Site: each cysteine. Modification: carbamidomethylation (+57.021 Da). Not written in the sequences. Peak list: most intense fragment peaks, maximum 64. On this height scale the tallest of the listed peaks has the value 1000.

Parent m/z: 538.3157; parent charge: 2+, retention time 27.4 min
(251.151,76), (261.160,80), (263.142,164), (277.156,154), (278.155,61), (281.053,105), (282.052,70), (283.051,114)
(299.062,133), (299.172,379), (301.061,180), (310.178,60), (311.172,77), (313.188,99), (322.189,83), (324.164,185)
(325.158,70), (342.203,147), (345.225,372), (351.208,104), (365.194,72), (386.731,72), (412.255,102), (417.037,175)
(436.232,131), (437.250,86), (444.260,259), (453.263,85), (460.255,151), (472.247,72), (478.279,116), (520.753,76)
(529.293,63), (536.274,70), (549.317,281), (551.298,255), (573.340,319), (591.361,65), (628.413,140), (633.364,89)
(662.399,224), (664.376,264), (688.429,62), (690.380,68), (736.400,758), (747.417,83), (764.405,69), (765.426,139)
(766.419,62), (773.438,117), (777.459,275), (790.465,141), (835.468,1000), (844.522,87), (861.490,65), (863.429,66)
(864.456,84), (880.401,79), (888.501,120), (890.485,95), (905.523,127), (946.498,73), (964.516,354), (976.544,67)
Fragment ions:
324.164 → y3
437.250 → y4
551.298 → y5
664.376 → y6
777.459 → y7
905.523 → y8
453.263 → y8^2
976.544 → y9
299.172 → b3
412.255 → b4
888.501 → y8-NH3
Candidates: {"VAQLLNIHAP": "99%"}
Mods: none; Precursor mass error: -1.6 ppm; Intensity explained: 20%; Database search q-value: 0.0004; Protein match: 3-oxoacyl-(Acyl-carrier-protein) synthase (MXAN_0853, Q1DE09); Taxon: Myxococcus xanthus; Neutral mass: 1074.617 Da; Termini: one end was not made by the enzyme; Residues the ladder does not order: H8-P10

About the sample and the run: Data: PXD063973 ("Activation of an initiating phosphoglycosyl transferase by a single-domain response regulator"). Organism(s): Myxococcus xanthus DK 1622. The sample: strain: DK1622 background; material: cells. Protein cleavage by trypsin. How were the spectra acquired? On Orbitrap Exploris 480, using HCD.